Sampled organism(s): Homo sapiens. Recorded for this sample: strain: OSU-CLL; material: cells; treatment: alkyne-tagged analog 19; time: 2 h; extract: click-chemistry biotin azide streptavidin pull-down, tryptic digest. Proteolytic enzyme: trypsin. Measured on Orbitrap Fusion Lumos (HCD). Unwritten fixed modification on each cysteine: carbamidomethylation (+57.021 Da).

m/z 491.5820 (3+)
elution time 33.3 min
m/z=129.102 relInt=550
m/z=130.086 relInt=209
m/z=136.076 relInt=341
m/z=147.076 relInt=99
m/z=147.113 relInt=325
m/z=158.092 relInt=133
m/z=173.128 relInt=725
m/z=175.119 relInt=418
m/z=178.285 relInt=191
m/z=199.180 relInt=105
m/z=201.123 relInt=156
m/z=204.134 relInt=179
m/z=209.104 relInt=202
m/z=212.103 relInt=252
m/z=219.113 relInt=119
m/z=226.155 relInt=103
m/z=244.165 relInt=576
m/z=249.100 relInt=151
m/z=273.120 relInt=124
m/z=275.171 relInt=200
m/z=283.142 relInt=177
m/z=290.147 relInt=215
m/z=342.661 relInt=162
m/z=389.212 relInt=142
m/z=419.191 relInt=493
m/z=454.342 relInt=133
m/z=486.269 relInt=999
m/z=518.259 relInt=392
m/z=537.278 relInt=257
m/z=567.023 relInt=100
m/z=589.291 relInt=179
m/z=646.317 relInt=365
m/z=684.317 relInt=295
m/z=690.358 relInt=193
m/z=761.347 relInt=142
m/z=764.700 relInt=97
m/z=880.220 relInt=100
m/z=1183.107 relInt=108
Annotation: y1 147.113; y2 204.134; y3 275.171; y4 389.212; y5 486.269; y7 690.358; b2 201.123; b6 537.278; b7 684.317; b7(2+) 342.661; y1-H2O 129.102; y1-NH3 130.086; a2 173.128; a3 244.165; internal AH 209.104; internal PN 212.103; internal PNA 283.142
Potential peptides:
  TVAHAGM(ox)VGFPNAGK, probability 99%
Molecular formula: C64H101N19O19S | Calculated mass: 1471.7242 Da | Mass error: -0.0 ppm | Source protein: Mitochondrial ribosome-associated GTPase 2 (MTG2, Q9H4K7) | Protein positions: 223-237 | Order not fixed by the main ion series: T1-V2, A3-G6, G9-F10